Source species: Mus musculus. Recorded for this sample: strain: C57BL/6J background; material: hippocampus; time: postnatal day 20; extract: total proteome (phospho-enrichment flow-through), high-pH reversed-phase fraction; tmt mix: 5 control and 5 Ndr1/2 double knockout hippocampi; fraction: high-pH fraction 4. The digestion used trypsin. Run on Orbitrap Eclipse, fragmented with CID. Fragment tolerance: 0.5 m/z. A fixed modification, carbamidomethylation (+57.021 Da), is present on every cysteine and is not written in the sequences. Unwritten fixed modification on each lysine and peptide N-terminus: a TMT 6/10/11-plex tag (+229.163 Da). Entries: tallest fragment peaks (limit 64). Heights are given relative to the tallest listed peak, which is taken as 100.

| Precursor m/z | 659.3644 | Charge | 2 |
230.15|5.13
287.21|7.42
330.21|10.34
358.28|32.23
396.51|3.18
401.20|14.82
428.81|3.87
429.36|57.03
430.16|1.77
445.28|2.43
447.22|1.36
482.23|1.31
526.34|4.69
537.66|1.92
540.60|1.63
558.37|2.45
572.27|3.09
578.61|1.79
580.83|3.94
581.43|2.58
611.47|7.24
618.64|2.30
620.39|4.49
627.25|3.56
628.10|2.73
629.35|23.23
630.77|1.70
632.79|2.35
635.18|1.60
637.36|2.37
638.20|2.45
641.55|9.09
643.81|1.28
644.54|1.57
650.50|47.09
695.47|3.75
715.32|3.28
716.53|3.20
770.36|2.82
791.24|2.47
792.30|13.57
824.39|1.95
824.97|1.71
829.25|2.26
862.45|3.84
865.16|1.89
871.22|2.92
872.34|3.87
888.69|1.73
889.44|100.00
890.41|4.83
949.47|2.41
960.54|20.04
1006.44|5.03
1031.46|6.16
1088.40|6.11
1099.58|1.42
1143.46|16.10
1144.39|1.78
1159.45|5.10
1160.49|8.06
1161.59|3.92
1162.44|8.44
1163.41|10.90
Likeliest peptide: GAAPPPAASGHR 99%
Monoisotopic mass: 1316.7152 Da; Mass error: -0.7 ppm; Share of listed intensity explained: 68%; Protein: Microtubule-associated protein 1A (Map1a, Q9QYR6); Protein positions: 510-521; Protein's organism: Mus musculus
Matched peaks: 695.47 -> y7 | 792.30 -> y8 +P | 889.44 -> y9 +P | 445.28 -> y9^2+ | 960.54 -> y10 +A | 1031.46 -> y11 +A | 287.21 -> b1 +G | 358.28 -> b2 +A | 429.36 -> b3 +A | 526.34 -> b4 +P | 862.45 -> b8 | 949.47 -> b9 +S | 1006.44 -> b10 +G | 1143.46 -> b11 +H | 872.34 -> y9-17 | 330.21 -> a2 | 401.20 -> a3 | 650.50 -> precursor-18^2+ | 430.16 -> b3 isotope | 890.41 -> y9 isotope | 1144.39 -> b11 isotope